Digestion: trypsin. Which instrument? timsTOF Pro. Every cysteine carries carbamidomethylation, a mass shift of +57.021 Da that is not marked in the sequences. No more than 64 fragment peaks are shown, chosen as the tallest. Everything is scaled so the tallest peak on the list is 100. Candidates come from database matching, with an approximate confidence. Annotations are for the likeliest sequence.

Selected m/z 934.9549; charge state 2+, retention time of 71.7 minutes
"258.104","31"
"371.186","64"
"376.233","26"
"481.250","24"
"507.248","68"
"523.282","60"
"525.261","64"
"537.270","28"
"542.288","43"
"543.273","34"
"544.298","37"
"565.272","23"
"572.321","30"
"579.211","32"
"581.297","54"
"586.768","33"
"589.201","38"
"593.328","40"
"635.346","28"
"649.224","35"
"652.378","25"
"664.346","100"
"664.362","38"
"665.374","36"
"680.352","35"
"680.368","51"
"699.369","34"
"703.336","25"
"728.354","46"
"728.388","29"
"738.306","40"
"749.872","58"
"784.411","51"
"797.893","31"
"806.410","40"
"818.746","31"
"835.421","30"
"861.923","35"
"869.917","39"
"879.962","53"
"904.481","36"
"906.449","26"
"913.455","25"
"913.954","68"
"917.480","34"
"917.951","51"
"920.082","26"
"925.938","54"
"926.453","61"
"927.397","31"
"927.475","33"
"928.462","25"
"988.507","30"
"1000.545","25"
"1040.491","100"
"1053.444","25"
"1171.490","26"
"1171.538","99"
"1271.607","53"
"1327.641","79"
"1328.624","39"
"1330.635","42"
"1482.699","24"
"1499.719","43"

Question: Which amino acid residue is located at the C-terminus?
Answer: It is lysine (K).

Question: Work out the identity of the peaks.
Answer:
  258.104 b2
  371.186 b3
  525.261 b4-NH3
  542.288 b4
  581.297 b5-H2O
  593.328 y5
  664.362 y6
  680.368 b6-H2O
  749.872 y13 2+
  797.893 y14-NH3 2+
  806.410 y14 2+
  861.923 b15 2+
  925.938 precursor-H2O 2+
  926.453 precursor-NH3 2+
  1040.491 y9
  1171.538 y10
  1327.641 y12
  1330.635 b12-NH3

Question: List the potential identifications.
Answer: EQLK(+43.01)GVMDNFAAFVEK
Confidence in the match: 0.90